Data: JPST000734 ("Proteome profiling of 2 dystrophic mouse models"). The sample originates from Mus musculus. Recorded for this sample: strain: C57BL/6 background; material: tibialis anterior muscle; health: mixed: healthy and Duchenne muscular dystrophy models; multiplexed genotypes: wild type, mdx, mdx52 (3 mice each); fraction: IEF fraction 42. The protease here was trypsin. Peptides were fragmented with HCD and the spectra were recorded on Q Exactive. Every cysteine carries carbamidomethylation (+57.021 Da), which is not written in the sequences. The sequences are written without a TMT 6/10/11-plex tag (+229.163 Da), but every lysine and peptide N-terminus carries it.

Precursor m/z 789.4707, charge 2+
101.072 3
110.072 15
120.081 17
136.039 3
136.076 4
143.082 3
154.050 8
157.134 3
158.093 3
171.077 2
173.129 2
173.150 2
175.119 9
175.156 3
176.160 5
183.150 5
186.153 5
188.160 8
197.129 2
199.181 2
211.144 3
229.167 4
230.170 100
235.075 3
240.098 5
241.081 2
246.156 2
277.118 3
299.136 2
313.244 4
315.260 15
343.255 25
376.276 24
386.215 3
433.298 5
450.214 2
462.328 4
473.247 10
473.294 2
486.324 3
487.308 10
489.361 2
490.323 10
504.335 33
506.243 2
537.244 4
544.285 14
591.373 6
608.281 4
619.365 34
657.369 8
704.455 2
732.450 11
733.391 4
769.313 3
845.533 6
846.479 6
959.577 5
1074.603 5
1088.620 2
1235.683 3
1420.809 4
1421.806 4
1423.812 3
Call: LFEILNDQK
Assignment confidence: very high
Other possibilities: none close
Molecular formula: C67[13C]8H122N14[15N]2O20; Mass error: +2.4 ppm; Cleavages seen: 8 of 8; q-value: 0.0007; Protein match: Probable ATP-dependent RNA helicase DDX59 (Ddx59, Q9DBN9); Residues: 433-441; Taxon: Mus musculus; Neutral mass: 1576.927 Da
Labelled peaks:
101.072 3 imm Q
110.072 15 unassigned
120.081 17 imm F
136.039 3 unassigned
136.076 4 unassigned
143.082 3 unassigned
154.050 8 unassigned
157.134 3 unassigned
158.093 3 unassigned
171.077 2 unassigned
173.129 2 unassigned
173.150 2 unassigned
175.119 9 unassigned
175.156 3 unassigned
176.160 5 unassigned
183.150 5 unassigned
186.153 5 unassigned
188.160 8 unassigned
197.129 2 unassigned
199.181 2 unassigned
211.144 3 unassigned
229.167 4 unassigned
230.170 100 intact tag
235.075 3 unassigned
240.098 5 unassigned
241.081 2 unassigned
246.156 2 unassigned
277.118 3 internal FE
299.136 2 unassigned
313.244 4 unassigned
315.260 15 a1
343.255 25 b1
376.276 24 y1
386.215 3 unassigned
433.298 5 unassigned
450.214 2 unassigned
462.328 4 a2
473.247 10 unassigned
473.294 2 unassigned
486.324 3 y2-H2O
487.308 10 y2-NH3
489.361 2 unassigned
490.323 10 b2
504.335 33 y2
506.243 2 unassigned
537.244 4 unassigned
544.285 14 unassigned
591.373 6 a3
608.281 4 unassigned
619.365 34 b3
657.369 8 unassigned
704.455 2 a4
732.450 11 b4
733.391 4 unassigned
769.313 3 unassigned
845.533 6 b5
846.479 6 unassigned
959.577 5 b6
1074.603 5 b7
1088.620 2 y7
1235.683 3 y8
1420.809 4 unassigned
1421.806 4 unassigned
1423.812 3 unassigned